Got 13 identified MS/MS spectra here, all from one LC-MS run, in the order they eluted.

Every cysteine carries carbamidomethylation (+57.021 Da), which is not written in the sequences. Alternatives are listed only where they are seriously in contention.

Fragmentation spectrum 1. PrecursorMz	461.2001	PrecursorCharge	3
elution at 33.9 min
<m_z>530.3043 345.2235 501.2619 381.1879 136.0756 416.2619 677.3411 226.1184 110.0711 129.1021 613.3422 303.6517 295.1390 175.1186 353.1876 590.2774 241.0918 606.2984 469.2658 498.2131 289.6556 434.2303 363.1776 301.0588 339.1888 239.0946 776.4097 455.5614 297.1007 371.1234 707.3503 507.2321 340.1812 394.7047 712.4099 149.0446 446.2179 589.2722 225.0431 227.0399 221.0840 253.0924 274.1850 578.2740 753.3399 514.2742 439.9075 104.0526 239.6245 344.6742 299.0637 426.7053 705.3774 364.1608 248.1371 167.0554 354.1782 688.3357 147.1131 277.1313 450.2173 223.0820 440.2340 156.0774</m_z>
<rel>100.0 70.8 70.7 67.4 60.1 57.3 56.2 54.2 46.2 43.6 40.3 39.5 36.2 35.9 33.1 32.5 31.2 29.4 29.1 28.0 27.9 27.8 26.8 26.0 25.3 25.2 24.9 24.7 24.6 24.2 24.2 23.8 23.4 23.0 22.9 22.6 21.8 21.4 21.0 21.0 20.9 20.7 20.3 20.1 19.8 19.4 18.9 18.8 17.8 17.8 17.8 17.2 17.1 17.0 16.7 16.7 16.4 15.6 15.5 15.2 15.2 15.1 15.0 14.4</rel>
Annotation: 147.1131 -> y(1) | 590.2774 -> y(5) | 753.3399 -> y(6) | 498.2131 -> b(4) | 129.1021 -> y(1)-H2O | 104.0526 -> M immonium | 110.0711 -> H immonium | 136.0756 -> Y immonium
Ranking:
#1 VHNM[Oxidation]MYENAEK [fairly high, 85%]
#2 VHNMM[Oxidation]YENAEK [very low, 5%]
Localization is not certain.
Monoisotopic mass: 1380.5802 Da; Matched intensity: 14%; Observed mass: 1380.578 Da
Further peaks fit a co-eluting peptide: KDHPQVM[Oxidation]NAAVR, charge 3, m/z 461.24; its peaks: 175.1186 -> y(1) | 274.1850 -> y(2) | 345.2235 -> y(3) | 381.1879 -> b(3) | 416.2619 -> y(4) | 530.3043 -> y(5) | 606.2984 -> b(5) | 677.3411 -> y(6) | 776.4097 -> y(7)

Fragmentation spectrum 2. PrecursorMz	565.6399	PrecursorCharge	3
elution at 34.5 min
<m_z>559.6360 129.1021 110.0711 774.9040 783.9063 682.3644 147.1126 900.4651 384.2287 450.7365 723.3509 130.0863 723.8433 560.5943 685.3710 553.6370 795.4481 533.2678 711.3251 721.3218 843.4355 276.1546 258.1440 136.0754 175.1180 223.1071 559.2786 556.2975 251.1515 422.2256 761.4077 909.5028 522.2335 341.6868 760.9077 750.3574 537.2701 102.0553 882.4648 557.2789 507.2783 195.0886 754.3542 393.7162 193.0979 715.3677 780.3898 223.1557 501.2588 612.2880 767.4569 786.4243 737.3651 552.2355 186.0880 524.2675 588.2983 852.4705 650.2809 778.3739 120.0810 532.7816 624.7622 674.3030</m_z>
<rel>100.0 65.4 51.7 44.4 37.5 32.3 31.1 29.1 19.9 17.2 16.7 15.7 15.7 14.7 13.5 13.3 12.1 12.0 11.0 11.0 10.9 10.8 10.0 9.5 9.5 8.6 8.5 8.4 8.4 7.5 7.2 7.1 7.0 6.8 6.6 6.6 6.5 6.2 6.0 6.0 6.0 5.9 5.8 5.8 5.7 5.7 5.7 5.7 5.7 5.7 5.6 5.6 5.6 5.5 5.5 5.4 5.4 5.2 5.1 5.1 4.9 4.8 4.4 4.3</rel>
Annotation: 147.1126 -> y(1) | 685.3710 -> y(6) | 786.4243 -> y(7) | 393.7162 -> y(7)^2+ | 843.4355 -> y(8) | 422.2256 -> y(8)^2+ | 900.4651 -> y(9) | 450.7365 -> y(9)^2+ | 507.2783 -> y(10)^2+ | 682.3644 -> b(8) | 341.6868 -> b(8)^2+ | 795.4481 -> b(9) | 852.4705 -> b(10) | 774.9040 -> b(17)^2+ | 129.1021 -> y(1)-H2O | 130.0863 -> y(1)-NH3 | 882.4648 -> y(9)-H2O | 767.4569 -> a(9) | 559.6360 -> p-H2O^3+ | 195.0886 -> internal-GH | 258.1440 -> internal-SGL | 110.0711 -> H immonium
Ranking:
#1 IGRGPGSGLGGTSTRGHK [fairly high, 90%]
Monoisotopic mass: 1693.8972 Da; Matched intensity: 57%; Observed mass: 1693.898 Da

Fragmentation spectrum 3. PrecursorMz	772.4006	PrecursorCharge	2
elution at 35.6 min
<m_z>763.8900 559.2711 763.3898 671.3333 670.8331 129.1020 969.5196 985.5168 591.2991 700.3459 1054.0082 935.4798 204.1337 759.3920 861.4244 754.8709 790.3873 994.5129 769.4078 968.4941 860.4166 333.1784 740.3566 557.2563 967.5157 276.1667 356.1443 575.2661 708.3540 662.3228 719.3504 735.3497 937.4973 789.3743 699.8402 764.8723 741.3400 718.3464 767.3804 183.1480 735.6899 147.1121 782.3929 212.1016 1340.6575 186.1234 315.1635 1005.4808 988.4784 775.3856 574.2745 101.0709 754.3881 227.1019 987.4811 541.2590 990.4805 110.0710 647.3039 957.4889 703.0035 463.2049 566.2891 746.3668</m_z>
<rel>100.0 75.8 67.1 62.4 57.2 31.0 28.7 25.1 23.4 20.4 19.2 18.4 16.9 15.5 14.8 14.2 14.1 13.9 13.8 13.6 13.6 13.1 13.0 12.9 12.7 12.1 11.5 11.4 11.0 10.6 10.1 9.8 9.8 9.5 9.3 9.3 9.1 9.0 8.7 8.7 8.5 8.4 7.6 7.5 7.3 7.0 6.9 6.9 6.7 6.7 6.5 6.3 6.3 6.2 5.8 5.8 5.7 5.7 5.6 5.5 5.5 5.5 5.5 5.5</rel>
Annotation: 147.1121 -> y(1) | 204.1337 -> y(2) | 759.3920 -> y(7) | 969.5196 -> y(9) | 708.3540 -> y(12)^2+ | 575.2661 -> b(4) | 1340.6575 -> b(11) | 670.8331 -> b(11)^2+ | 129.1020 -> y(1)-H2O | 186.1234 -> y(2)-H2O | 699.8402 -> y(12)-NH3^2+ | 557.2563 -> b(4)-H2O | 671.3333 -> b(5)-NH3 | 767.3804 -> b(6)-H2O | 662.3228 -> b(11)-NH3^2+ | 763.3898 -> p-H2O^2+ | 763.8900 -> p-NH3^2+
Ranking:
#1 KEMWLPVLNDNGK [fairly high, 85%]
Monoisotopic mass: 1542.7864 Da; Matched intensity: 46%; Observed mass: 1542.787 Da
Further peaks fit a co-eluting peptide: EQKQELNDPNQQAAAQQDTR, charge 3, m/z 771.37; its peaks: 276.1667 -> y(2) | 647.3039 -> y(5) | 718.3464 -> y(6) | 860.4166 -> y(8) | 988.4784 -> y(9)

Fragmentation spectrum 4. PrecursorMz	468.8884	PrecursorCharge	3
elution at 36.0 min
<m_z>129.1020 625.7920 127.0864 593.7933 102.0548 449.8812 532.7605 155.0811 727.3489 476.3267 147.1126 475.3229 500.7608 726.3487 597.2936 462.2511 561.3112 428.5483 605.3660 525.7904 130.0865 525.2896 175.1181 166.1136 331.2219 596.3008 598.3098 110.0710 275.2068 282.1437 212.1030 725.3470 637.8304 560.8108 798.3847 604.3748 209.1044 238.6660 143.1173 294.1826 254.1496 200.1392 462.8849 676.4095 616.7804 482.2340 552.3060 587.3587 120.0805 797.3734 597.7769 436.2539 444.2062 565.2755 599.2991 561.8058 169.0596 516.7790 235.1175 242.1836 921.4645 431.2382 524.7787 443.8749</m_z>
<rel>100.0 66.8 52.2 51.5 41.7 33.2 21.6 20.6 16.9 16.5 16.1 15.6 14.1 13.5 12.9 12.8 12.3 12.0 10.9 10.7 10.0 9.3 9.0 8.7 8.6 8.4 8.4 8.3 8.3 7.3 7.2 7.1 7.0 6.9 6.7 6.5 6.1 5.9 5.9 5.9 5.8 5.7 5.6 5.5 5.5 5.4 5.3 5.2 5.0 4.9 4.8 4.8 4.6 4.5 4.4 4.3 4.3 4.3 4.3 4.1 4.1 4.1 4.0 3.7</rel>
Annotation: 175.1181 -> y(1) | 331.2219 -> y(2) | 166.1136 -> y(2)^2+ | 482.2340 -> y(7)^2+ | 532.7605 -> y(8)^2+ | 625.7920 -> y(10)^2+ | 449.8812 -> y(11)^3+ | 155.0811 -> b(2) | 212.1030 -> b(3) | 500.7608 -> y(8)-CH4SO^2+ | 593.7933 -> y(10)-CH4SO^2+ | 616.7804 -> y(10)-H2O^2+ | 127.0864 -> a(2) | 462.8849 -> p-H2O^3+ | 102.0548 -> E immonium
Ranking:
#1 GPGETQLEM[Oxidation]DRR [high, 99%]
Monoisotopic mass: 1403.6463 Da; Matched intensity: 43%; Observed mass: 1403.643 Da

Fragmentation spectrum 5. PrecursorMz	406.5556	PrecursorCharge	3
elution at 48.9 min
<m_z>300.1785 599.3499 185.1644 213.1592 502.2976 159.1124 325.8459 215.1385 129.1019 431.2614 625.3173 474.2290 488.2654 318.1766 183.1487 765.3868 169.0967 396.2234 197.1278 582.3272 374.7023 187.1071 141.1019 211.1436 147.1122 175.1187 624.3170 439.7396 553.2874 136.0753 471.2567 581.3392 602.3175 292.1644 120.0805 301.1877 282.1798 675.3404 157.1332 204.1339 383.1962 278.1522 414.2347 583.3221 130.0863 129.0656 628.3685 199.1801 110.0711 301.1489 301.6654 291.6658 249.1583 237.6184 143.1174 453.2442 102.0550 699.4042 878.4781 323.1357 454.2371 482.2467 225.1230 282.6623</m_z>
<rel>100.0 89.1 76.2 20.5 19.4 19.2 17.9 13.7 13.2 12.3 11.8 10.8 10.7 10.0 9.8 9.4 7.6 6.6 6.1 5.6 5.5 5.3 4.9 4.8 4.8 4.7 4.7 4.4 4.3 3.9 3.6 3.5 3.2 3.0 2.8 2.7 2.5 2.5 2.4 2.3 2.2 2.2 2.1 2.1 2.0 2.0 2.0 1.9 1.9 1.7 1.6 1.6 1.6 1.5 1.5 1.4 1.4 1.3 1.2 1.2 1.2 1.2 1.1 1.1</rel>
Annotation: 175.1187 -> y(1) | 474.2290 -> y(4) | 237.6184 -> y(4)^2+ | 301.6654 -> y(5)^2+ | 765.3868 -> y(6) | 383.1962 -> y(6)^2+ | 878.4781 -> y(7) | 439.7396 -> y(7)^2+ | 488.2654 -> y(8)^2+ | 325.8459 -> y(8)^3+ | 225.1230 -> b(2)-H2O | 102.0550 -> a(1) | 215.1385 -> a(2) | 136.0753 -> Y immonium
Ranking:
#1 EIPIYKPSDR [fairly high, 90%]
Monoisotopic mass: 1216.6452 Da; Matched intensity: 14%; Observed mass: 1216.645 Da
Further peaks fit a co-eluting peptide: VIPALNGK, charge 2, m/z 406.25; its peaks: 147.1122 -> y(1) | 204.1339 -> y(2) | 213.1592 -> b(2) | 318.1766 -> y(3) | 431.2614 -> y(4) | 502.2976 -> y(5) | 599.3499 -> y(6)

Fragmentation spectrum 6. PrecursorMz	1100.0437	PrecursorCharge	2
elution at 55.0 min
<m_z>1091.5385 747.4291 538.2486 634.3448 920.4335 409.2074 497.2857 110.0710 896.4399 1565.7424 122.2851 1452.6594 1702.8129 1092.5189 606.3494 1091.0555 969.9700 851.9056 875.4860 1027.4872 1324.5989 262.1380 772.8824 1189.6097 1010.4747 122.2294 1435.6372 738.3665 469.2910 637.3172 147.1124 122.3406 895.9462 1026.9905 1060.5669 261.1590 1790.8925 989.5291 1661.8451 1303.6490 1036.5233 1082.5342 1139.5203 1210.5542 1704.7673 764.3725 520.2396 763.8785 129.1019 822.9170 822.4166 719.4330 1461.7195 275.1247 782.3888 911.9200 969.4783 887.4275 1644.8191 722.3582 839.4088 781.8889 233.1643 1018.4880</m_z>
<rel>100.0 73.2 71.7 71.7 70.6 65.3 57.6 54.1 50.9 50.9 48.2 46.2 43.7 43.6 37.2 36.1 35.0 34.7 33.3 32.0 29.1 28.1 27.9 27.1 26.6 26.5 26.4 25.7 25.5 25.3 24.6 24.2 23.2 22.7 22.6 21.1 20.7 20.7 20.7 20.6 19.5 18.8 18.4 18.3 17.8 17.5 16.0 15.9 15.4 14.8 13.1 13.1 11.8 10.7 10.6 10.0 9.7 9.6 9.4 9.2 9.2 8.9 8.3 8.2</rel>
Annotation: 147.1124 -> y(1) | 262.1380 -> y(2) | 409.2074 -> y(3) | 538.2486 -> y(4) | 637.3172 -> y(5) | 738.3665 -> y(6) | 839.4088 -> y(7) | 896.4399 -> y(8) | 1010.4747 -> y(9) | 1139.5203 -> y(10) | 1210.5542 -> y(11) | 1324.5989 -> y(12) | 1452.6594 -> y(13) | 1565.7424 -> y(14) | 1702.8129 -> y(15) | 851.9056 -> y(15)^2+ | 920.4335 -> y(16)^2+ | 969.9700 -> y(17)^2+ | 261.1590 -> b(2) | 497.2857 -> b(4) | 634.3448 -> b(5) | 747.4291 -> b(6) | 875.4860 -> b(7) | 989.5291 -> b(8) | 1060.5669 -> b(9) | 1189.6097 -> b(10) | 1303.6490 -> b(11) | 1461.7195 -> b(13) | 781.8889 -> b(14)^2+ | 1661.8451 -> b(15) | 1790.8925 -> b(16) | 895.9462 -> b(16)^2+ | 969.4783 -> b(17)^2+ | 1026.9905 -> b(18)^2+ | 129.1019 -> y(1)-H2O | 520.2396 -> y(4)-H2O | 1435.6372 -> y(13)-NH3 | 911.9200 -> y(16)-NH3^2+ | 722.3582 -> b(13)-H2O^2+ | 772.8824 -> b(14)-H2O^2+ | 1644.8191 -> b(15)-NH3 | 822.4166 -> b(15)-H2O^2+ | 887.4275 -> b(16)-NH3^2+ | 233.1643 -> a(2) | 469.2910 -> a(4) | 606.3494 -> a(5) | 719.4330 -> a(6) | 1091.5385 -> p-NH3^2+ | 275.1247 -> internal-HH | 110.0710 -> H immonium | 782.3888 -> b(14)^2+ M+1 | 822.9170 -> b(15)-H2O^2+ M+1 | 1027.4872 -> b(18)^2+ M+1
Ranking:
#1 LFVHHIQNAENGTTVEFDK [high, 99%]
Monoisotopic mass: 2198.0756 Da; Matched intensity: 85%; Observed mass: 2198.073 Da

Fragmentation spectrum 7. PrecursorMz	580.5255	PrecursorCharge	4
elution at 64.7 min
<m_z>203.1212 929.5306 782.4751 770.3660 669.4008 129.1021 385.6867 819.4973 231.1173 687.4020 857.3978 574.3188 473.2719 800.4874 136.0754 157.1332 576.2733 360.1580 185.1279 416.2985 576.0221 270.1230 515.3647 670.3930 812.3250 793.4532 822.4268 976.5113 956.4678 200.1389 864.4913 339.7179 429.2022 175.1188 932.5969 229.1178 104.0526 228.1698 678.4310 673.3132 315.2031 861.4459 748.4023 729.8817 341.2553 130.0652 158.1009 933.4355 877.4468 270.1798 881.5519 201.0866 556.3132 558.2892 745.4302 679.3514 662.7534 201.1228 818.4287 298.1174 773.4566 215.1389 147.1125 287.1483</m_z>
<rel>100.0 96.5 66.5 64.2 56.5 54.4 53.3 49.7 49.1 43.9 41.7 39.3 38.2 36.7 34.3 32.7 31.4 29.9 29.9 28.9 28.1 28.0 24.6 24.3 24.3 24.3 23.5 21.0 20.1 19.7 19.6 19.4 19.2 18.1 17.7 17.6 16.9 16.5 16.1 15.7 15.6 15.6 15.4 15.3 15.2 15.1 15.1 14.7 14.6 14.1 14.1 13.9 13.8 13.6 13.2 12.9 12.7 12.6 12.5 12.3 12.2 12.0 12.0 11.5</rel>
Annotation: 175.1188 -> y(1) | 416.2985 -> y(3) | 515.3647 -> y(4) | 678.4310 -> y(5) | 339.7179 -> y(5)^2+ | 793.4532 -> y(6) | 864.4913 -> y(7) | 200.1389 -> y(3)-NH3^2+ | 298.1174 -> b(2)-NH3 | 662.7534 -> b(11)-H2O^2+ | 812.3250 -> b(14)-H2O^2+ | 287.1483 -> a(2) | 576.0221 -> p-H2O^4+ | 576.2733 -> p-NH3^4+ | 136.0754 -> Y immonium
Ranking:
#1 QWAEENEHACSLADYVIKR [fairly high, 90%]
Monoisotopic mass: 2318.0750 Da; Matched intensity: 19%; Observed mass: 2318.073 Da
Further peaks fit a co-eluting peptide: KNELALIVSPDGDAPAK, charge 3, m/z 579.98; its peaks: 147.1125 -> y(1) | 315.2031 -> y(3) | 558.2892 -> y(6) | 673.3132 -> y(7) | 770.3660 -> y(8) | 782.4751 -> b(7) | 857.3978 -> y(9) | 956.4678 -> y(10)

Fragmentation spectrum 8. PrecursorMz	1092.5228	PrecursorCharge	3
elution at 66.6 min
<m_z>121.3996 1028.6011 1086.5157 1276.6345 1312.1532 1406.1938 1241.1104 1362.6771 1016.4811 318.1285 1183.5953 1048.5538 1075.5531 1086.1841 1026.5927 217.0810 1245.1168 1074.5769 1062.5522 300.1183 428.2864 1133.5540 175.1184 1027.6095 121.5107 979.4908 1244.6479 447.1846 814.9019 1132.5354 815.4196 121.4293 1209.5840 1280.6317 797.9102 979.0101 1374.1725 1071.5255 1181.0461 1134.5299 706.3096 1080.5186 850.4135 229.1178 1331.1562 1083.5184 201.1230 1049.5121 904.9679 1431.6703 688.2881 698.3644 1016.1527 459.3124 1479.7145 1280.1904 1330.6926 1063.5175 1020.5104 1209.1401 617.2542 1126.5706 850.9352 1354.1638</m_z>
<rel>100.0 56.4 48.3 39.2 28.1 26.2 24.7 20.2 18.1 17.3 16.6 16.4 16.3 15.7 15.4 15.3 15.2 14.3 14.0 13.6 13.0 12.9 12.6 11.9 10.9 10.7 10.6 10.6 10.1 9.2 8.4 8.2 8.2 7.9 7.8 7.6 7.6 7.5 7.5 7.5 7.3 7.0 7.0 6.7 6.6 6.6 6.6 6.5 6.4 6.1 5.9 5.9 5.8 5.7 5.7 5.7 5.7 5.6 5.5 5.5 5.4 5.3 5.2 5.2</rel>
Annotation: 797.9102 -> y(14)^2+ | 904.9679 -> y(16)^2+ | 1062.5522 -> y(19)^2+ | 1126.5706 -> y(20)^2+ | 1183.5953 -> y(21)^2+ | 1241.1104 -> y(22)^2+ | 1276.6345 -> y(23)^2+ | 1312.1532 -> y(24)^2+ | 1362.6771 -> y(25)^2+ | 1406.1938 -> y(26)^2+ | 1479.7145 -> y(27)^2+ | 1063.5175 -> y(29)^3+ | 217.0810 -> b(2) | 318.1285 -> b(3) | 1354.1638 -> y(25)-NH3^2+ | 300.1183 -> b(3)-H2O | 447.1846 -> b(4)-H2O | 706.3096 -> b(7)-H2O | 1086.5157 -> p-H2O^3+
Ranking:
#1 SETFSTAADNQSEVTIHVLQGERPM[Oxidation]AAQNK [fairly high, 90%]
Monoisotopic mass: 3274.5524 Da; Matched intensity: 37%; Observed mass: 3274.547 Da

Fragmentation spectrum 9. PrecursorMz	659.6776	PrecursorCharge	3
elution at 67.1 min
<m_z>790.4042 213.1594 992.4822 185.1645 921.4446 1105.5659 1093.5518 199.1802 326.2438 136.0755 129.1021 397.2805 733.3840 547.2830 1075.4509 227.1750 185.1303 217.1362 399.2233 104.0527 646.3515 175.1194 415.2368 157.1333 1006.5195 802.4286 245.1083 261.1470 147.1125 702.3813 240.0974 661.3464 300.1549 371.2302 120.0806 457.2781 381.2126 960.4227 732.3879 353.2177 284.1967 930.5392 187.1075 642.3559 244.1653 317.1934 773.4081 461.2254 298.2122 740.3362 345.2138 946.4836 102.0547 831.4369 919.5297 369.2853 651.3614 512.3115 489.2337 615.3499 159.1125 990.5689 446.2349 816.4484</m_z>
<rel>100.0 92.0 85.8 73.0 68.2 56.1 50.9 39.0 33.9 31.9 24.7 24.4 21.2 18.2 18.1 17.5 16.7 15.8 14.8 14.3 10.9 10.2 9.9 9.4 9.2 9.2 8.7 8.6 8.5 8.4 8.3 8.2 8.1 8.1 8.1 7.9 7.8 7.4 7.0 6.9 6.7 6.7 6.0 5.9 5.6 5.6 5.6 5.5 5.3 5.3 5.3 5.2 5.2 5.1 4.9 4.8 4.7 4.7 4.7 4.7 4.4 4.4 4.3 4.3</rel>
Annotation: 147.1125 -> y(1) | 661.3464 -> y(6) | 732.3879 -> y(7) | 946.4836 -> y(9) | 831.4369 -> y(15)^2+ | 187.1075 -> b(2) | 129.1021 -> y(1)-H2O | 159.1125 -> a(2) | 102.0547 -> E immonium | 104.0527 -> M immonium
Ranking:
#1 VSEM[Oxidation]IDKLVDVAAAEKDK [fairly high, 90%]
Monoisotopic mass: 1976.0136 Da; Matched intensity: 8%; Observed mass: 1976.011 Da
Further peaks fit a co-eluting peptide: VIIAMGSVTEAAR, charge 2, m/z 659.36; its peaks: 175.1194 -> y(1) | 213.1594 -> b(2) | 317.1934 -> y(3) | 326.2438 -> b(3) | 397.2805 -> b(4) | 446.2349 -> y(4) | 547.2830 -> y(5) | 646.3515 -> y(6) | 733.3840 -> y(7) | 790.4042 -> y(8) | 921.4446 -> y(9) | 992.4822 -> y(10) | 1105.5659 -> y(11)

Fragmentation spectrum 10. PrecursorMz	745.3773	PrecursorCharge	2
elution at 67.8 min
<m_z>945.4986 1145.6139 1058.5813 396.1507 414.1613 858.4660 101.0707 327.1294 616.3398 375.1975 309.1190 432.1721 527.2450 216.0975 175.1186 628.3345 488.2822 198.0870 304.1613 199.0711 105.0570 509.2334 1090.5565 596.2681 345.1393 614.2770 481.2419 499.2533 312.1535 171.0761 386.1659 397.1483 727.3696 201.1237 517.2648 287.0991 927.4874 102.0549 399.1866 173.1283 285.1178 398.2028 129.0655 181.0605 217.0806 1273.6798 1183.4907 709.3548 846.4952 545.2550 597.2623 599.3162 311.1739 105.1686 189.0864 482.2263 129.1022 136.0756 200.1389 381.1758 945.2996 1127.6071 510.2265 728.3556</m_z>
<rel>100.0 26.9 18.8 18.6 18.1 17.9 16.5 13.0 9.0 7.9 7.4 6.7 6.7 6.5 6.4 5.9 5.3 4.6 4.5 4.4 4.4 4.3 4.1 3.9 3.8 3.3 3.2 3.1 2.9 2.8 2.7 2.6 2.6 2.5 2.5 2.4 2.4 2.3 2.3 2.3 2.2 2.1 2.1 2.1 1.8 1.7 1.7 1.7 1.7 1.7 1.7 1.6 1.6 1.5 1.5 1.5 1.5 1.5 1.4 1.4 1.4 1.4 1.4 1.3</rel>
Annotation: 175.1186 -> y(1) | 304.1613 -> y(2) | 375.1975 -> y(3) | 488.2822 -> y(4) | 616.3398 -> y(5) | 858.4660 -> y(7) | 945.4986 -> y(8) | 1058.5813 -> y(9) | 1145.6139 -> y(10) | 1273.6798 -> y(11) | 217.0806 -> b(2) | 345.1393 -> b(3) | 432.1721 -> b(4) | 545.2550 -> b(5) | 599.3162 -> y(5)-NH3 | 927.4874 -> y(8)-H2O | 1127.6071 -> y(10)-H2O | 628.3345 -> y(11)-H2O^2+ | 199.0711 -> b(2)-H2O | 327.1294 -> b(3)-H2O | 414.1613 -> b(4)-H2O | 527.2450 -> b(5)-H2O | 614.2770 -> b(6)-H2O | 102.0549 -> a(1) | 189.0864 -> a(2) | 173.1283 -> internal-SI-CO | 198.0870 -> internal-SQ-H2O | 201.1237 -> internal-SI | 216.0975 -> internal-SQ | 101.0707 -> Q immonium
Ranking:
#1 ESQSISIEQLAER [high, 99%]
Monoisotopic mass: 1488.7420 Da; Matched intensity: 75%; Observed mass: 1488.740 Da

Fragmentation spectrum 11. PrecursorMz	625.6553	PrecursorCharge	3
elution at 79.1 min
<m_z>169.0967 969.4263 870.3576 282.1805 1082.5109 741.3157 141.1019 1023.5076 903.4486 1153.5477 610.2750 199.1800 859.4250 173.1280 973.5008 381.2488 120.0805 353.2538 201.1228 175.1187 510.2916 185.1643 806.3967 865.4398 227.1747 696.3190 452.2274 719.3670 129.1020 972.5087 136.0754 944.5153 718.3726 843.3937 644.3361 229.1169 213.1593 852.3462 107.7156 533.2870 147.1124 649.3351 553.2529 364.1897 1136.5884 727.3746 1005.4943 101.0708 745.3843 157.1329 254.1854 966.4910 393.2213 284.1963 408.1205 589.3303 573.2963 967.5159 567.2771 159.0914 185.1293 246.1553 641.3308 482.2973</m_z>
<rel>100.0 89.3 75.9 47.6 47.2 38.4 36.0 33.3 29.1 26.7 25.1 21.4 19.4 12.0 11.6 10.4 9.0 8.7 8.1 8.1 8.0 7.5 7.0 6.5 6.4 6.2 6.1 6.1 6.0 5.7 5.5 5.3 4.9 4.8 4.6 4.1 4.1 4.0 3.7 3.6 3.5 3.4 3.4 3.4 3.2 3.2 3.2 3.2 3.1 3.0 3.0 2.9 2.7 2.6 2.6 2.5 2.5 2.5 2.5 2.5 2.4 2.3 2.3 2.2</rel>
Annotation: 175.1187 -> y(1) | 533.2870 -> y(4) | 719.3670 -> y(5) | 806.3967 -> y(6) | 903.4486 -> y(7) | 452.2274 -> y(7)^2+ | 573.2963 -> b(5) | 644.3361 -> b(6) | 745.3843 -> b(7) | 859.4250 -> b(8) | 972.5087 -> b(9) | 727.3746 -> b(7)-H2O | 364.1897 -> b(7)-H2O^2+ | 944.5153 -> a(9) | 159.0914 -> W immonium
Ranking:
#1 RTDISATNLPSWMLNR [fairly high, 90%]
Monoisotopic mass: 1873.9469 Da; Matched intensity: 13%; Observed mass: 1873.944 Da
Further peaks fit a co-eluting peptide: IIGTFEEITAR, charge 2, m/z 625.34; its peaks: 227.1747 -> b(2) | 246.1553 -> y(2) | 284.1963 -> b(3) | 589.3303 -> y(5) | 718.3726 -> y(6) | 865.4398 -> y(7) | 966.4910 -> y(8) | 1023.5076 -> y(9) | 1136.5884 -> y(10)

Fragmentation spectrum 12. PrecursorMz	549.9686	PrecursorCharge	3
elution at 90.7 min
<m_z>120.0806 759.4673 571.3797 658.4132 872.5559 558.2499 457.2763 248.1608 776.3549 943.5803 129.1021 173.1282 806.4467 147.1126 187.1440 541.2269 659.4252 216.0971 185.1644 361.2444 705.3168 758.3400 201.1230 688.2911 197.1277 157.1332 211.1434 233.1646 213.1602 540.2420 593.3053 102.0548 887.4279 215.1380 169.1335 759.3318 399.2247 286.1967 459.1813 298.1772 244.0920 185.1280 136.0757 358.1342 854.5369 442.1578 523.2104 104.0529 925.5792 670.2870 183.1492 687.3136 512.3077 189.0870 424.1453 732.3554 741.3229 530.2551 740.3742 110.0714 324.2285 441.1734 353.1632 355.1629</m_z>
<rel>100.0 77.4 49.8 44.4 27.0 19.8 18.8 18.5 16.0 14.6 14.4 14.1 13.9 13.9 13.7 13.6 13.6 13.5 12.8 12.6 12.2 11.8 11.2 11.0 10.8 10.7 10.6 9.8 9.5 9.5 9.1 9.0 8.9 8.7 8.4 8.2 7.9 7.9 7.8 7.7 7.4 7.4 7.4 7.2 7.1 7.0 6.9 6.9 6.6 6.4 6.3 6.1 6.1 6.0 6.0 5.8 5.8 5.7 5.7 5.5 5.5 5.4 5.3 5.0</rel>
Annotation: 147.1126 -> y(1) | 248.1608 -> y(2) | 361.2444 -> y(3) | 571.3797 -> y(5) | 286.1967 -> y(5)^2+ | 658.4132 -> y(6) | 759.4673 -> y(7) | 943.5803 -> y(9) | 216.0971 -> b(2) | 459.1813 -> b(5) | 558.2499 -> b(6) | 705.3168 -> b(7) | 776.3549 -> b(8) | 129.1021 -> y(1)-H2O | 854.5369 -> y(8)-H2O | 925.5792 -> y(9)-H2O | 441.1734 -> b(5)-H2O | 442.1578 -> b(5)-NH3 | 540.2420 -> b(6)-H2O | 541.2269 -> b(6)-NH3 | 687.3136 -> b(7)-H2O | 688.2911 -> b(7)-NH3 | 758.3400 -> b(8)-H2O | 759.3318 -> b(8)-NH3 | 530.2551 -> a(6) | 157.1332 -> internal-AL-CO | 183.1492 -> internal-PL-CO | 185.1280 -> internal-AL | 187.1440 -> internal-LT-CO | 189.0870 -> internal-TS | 197.1277 -> internal-LT-H2O | 211.1434 -> internal-PL | 215.1380 -> internal-LT | 244.0920 -> internal-GGE | 298.1772 -> internal-SPL | 324.2285 -> internal-PLI | 358.1342 -> internal-NGGE | 399.2247 -> internal-LTSP | 102.0548 -> E immonium | 120.0806 -> F immonium
Ranking:
#1 TNGGEVFALTSPLITK [high, 99%]
Monoisotopic mass: 1646.8879 Da; Matched intensity: 73%; Observed mass: 1646.884 Da

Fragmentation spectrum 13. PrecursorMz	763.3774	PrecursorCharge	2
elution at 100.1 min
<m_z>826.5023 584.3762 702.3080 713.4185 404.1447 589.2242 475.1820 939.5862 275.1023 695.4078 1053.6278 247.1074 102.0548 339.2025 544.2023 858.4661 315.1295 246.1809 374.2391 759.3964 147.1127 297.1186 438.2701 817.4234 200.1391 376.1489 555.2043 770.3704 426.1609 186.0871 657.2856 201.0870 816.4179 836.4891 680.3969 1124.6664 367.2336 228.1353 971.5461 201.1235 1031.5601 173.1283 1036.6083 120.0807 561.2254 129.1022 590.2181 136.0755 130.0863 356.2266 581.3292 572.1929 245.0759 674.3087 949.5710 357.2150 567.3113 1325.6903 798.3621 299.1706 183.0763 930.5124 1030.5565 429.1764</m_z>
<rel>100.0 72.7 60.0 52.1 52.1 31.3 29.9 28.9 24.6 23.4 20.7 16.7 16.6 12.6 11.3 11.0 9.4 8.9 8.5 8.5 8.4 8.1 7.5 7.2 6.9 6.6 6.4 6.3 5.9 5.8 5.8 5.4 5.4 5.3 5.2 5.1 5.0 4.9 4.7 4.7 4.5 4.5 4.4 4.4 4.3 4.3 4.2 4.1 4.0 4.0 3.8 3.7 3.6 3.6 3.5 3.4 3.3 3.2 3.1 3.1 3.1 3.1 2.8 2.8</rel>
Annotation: 759.3964 -> y(6) | 858.4661 -> y(7) | 971.5461 -> y(8) | 183.0763 -> b(2) | 426.1609 -> b(5) | 555.2043 -> b(6) | 102.0548 -> E immonium
Ranking:
#1 [Gln->pyro-Glu]-QAGADEIVNDIELR [fairly high, 90%]
Monoisotopic mass: 1524.7420 Da; Matched intensity: 7%; Observed mass: 1524.740 Da

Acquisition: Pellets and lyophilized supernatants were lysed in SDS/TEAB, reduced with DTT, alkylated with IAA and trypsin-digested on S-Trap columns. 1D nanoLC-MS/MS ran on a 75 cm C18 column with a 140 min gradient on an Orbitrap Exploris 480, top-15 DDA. The protease used was trypsin. The instrument was Orbitrap Exploris 480, and the fragmentation method was HCD.